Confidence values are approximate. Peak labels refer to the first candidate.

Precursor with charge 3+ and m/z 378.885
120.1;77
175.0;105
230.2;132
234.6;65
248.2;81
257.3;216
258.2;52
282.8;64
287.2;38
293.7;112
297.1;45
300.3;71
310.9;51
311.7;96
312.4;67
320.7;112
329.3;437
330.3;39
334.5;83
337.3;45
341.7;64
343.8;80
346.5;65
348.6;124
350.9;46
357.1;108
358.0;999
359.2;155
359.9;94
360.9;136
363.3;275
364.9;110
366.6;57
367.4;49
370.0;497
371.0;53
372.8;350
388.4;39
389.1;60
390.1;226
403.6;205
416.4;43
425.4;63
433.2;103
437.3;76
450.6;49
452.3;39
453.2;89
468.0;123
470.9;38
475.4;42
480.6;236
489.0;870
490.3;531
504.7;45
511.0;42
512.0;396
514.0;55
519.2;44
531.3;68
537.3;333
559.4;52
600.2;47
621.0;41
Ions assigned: 175.0 is y1 +R | 329.3 is y3 +PG | 390.1 is b1 +(+229.16)-C(+57.02) | 537.3 is b2 +F | 403.6 is b4(2+) +IR | 480.6 is b6(2+) +PG | 372.8 is p-H2O(3+) | 120.1 is Imm-F
Candidate: (+229.16)-C(+57.02)FIRPGR, probability 90%
Chemical formula: C47[13C]4H84N15[15N]O11S | Theoretical neutral mass: 1133.6331 Da | Explained intensity: 21% | Bond coverage: 4 of 6 | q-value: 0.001 | Observed mass: 1133.633 Da | Residues whose order the peaks leave open: I3-R4, P5-G6

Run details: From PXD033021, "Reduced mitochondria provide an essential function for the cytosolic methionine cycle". In terms of species, the sample is from Paratrimastix pyriformis. The sample: material: cells; tmt channels: differential centrifugation subcellular fractions (LOPIT). Protease for the digest: trypsin. For these measurements the instrument was Orbitrap Fusion and fragmentation was done by CID. Low-resolution MS/MS; allow 0.5 m/z on fragment masses.